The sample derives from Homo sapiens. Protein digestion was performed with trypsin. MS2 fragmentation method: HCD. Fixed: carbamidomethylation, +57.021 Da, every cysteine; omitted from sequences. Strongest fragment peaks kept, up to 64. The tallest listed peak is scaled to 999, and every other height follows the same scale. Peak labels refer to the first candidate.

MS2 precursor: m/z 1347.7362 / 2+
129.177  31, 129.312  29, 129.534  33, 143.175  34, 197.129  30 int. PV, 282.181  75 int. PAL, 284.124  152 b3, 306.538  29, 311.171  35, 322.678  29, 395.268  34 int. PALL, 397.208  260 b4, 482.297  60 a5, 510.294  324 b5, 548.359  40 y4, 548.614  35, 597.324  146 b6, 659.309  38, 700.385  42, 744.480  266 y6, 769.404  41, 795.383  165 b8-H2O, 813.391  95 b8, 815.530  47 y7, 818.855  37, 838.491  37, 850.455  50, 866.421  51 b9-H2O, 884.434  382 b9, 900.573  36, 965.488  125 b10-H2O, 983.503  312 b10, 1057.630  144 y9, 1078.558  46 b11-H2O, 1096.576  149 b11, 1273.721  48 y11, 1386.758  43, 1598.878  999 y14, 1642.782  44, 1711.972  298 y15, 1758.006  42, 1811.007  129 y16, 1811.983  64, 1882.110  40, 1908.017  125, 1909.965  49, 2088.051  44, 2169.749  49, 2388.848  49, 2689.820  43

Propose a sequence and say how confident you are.
DPALLSSEAVLPDLTDELAPVFLLR - very high